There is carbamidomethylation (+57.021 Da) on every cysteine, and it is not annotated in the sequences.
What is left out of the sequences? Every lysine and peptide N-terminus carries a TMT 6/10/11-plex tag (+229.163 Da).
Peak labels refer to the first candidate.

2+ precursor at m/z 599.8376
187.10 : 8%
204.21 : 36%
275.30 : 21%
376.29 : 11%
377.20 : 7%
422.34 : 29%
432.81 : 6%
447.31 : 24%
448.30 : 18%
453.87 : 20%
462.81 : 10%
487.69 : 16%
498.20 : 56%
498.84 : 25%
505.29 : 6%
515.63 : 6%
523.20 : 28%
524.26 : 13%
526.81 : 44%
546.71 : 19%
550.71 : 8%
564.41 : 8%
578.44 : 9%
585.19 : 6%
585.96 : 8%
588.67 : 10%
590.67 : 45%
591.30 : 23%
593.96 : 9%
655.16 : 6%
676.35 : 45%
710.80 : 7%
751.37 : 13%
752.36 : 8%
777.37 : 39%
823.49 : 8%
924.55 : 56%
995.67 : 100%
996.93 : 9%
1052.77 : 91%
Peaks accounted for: y2 +GQ = 204.21, y3 +A = 275.30, y4 +F = 422.34, y5 +T = 523.20, b4 = 676.35, b5 +T = 777.37, b6 +F = 924.55, b7 +A = 995.67, b8 +G = 1052.77, y2-NH3 = 187.10, y5-H2O = 505.29, y7-H2O = 751.37, precursor-H2O++ = 590.67, y7-H2O iso1 = 752.36
Assignment: LSFVTFAGQ
Match confidence: 99%
Intensity explained: 58%; Cleavages seen: 5 of 8; Protein match: Right handed beta helix domain-containing protein (PAPYR_5098, A0ABQ8UM34); Observed mass: 1197.661 Da; Residues whose order the peaks leave open: L1-V4

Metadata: The sample material stems from Paratrimastix pyriformis. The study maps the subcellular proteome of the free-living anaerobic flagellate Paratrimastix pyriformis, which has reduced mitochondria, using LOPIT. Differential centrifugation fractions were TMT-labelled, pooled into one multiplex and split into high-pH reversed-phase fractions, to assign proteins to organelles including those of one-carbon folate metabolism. The sample: material: cells; tmt channels: differential centrifugation subcellular fractions (LOPIT). Proteins were proteolysed with trypsin. Peptides were fragmented with CID and the spectra were recorded on Orbitrap Fusion. Fragment m/z values are accurate only to about 0.5.